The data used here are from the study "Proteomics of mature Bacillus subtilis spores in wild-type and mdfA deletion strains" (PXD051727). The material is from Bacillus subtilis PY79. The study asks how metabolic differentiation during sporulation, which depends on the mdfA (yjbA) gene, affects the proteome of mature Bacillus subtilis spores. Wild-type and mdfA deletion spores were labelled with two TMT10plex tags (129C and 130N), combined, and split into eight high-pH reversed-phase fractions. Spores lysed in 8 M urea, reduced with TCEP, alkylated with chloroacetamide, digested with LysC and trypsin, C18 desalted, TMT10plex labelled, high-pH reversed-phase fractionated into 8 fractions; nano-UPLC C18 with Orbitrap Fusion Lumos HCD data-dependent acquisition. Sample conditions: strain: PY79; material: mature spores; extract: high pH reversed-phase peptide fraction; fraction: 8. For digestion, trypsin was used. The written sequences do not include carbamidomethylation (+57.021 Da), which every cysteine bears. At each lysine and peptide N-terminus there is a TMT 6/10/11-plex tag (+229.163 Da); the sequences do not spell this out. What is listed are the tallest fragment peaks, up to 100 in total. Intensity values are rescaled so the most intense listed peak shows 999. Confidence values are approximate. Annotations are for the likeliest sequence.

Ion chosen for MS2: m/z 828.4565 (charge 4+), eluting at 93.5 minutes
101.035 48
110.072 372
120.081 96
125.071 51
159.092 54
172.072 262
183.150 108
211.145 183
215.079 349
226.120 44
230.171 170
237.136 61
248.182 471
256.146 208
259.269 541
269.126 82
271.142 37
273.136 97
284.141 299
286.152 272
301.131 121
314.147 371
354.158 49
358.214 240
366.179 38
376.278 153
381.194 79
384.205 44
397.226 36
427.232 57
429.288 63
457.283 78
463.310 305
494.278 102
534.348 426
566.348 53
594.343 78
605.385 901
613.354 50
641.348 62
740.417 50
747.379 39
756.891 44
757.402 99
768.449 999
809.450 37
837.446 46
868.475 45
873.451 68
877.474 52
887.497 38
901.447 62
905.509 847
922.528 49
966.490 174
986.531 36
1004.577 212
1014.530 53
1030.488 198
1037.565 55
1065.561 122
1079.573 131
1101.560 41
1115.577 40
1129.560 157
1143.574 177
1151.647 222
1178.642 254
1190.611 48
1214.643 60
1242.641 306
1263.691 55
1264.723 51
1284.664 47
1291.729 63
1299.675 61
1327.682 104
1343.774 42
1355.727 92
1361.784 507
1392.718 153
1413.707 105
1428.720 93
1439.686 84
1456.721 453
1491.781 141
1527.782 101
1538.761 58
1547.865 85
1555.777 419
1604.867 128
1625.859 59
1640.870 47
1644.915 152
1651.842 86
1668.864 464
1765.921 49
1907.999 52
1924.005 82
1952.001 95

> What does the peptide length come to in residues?
Length: 25 residues.

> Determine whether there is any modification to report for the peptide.
Nope.

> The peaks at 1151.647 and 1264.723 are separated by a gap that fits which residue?
The distance between the peaks is 113.076, which fits the residue mass of leucine or isoleucine (L/I), 113.084.

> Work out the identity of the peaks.
imm. H = 110.072 | imm. F = 120.081 | imm. W = 159.092 | intact tag = 230.171 | internal PLF = 358.214 | internal VHE = 366.179 | y1 = 376.278 | internal PWP = 381.194 | internal FVH = 384.205 | internal IPW = 397.226 | internal PLFV = 457.283 | y2 = 463.310 | y7-NH3++ = 494.278 | y3 = 534.348 | internal PLFVH = 594.343 | y4 = 605.385 | internal PWPLF = 641.348 | internal PWPLFV = 740.417 | internal PLFVHY = 757.402 | y5 = 768.449 | y6-H2O = 887.497 | y6 = 905.509 | y7 = 1004.577 | b8-H2O = 1014.530 | y8 = 1151.647 | y9 = 1264.723 | y10-H2O = 1343.774 | y10 = 1361.784 | y11 = 1547.865 | y12 = 1644.915

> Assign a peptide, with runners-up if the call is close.
1) GNVINMSSVHERIPWPLFVHYAASK, secure, 99%